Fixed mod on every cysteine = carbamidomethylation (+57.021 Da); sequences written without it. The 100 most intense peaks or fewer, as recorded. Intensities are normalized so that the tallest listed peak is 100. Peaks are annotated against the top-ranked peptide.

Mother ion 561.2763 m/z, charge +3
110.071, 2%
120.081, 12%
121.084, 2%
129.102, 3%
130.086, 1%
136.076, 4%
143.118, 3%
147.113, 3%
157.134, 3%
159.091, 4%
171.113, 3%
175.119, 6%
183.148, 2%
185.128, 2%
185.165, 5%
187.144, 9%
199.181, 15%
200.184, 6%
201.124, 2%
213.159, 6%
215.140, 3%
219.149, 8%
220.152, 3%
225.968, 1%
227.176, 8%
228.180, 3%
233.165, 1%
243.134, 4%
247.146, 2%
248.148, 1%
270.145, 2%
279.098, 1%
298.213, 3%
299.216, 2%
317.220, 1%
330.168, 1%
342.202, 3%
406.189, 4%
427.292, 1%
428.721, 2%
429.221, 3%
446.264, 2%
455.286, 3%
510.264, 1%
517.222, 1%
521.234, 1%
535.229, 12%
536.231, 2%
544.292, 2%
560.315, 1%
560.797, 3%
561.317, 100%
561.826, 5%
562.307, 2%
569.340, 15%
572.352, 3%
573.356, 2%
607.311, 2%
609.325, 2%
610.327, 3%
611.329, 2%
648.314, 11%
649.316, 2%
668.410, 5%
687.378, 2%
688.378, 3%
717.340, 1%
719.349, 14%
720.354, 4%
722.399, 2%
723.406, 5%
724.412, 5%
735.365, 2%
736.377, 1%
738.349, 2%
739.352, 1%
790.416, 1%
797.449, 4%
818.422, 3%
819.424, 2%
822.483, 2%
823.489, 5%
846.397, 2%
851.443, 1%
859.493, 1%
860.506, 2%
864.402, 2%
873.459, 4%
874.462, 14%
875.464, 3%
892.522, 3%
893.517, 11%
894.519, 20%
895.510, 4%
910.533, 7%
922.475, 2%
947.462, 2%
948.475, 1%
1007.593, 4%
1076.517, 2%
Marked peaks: 175.12: y1, 406.19: y3, 535.23: y4, 648.31: y5, 719.35: y6, 818.42: y7, 947.46: y8, 1076.52: y9, 215.14: b2, 330.17: b3, 735.37: b6, 864.40: b7, 517.22: y4-H2O, 717.34: b6-H2O, 846.40: b7-H2O, 187.14: a2, 136.08: imm Y, 536.23: y4 isotope, 649.32: y5 isotope, 720.35: y6 isotope, 819.42: y7 isotope
Leading candidate: TIDYLEEVAIECAR
Posterior probability: 99%
Monoisotopic mass: 1680.8029 Da
Matched intensity: 19%
Backbone bonds with an ion: 10 of 13
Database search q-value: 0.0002
Neutral mass: 1680.807 Da
Stretches of unproven order: T1-I2, Y4-L5, C12-A13
Probable second peptide in the scan: LVLEVPLPSR, 2+, precursor 561.85. Ions: 213.16: b2, 455.29: b4, 569.34: y5, 668.41: y6, 797.45: y7, 910.53: y8

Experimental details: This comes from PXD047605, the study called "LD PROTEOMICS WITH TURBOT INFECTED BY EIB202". The origin of the sample is Scophthalmus maximus. Sample details: material: liver lipid droplets; time: 48 hours post-injection; treatment: PBS injection (control). The protease used was trypsin. Mass spectrometer: Q Exactive HF. Fragmentation method: HCD.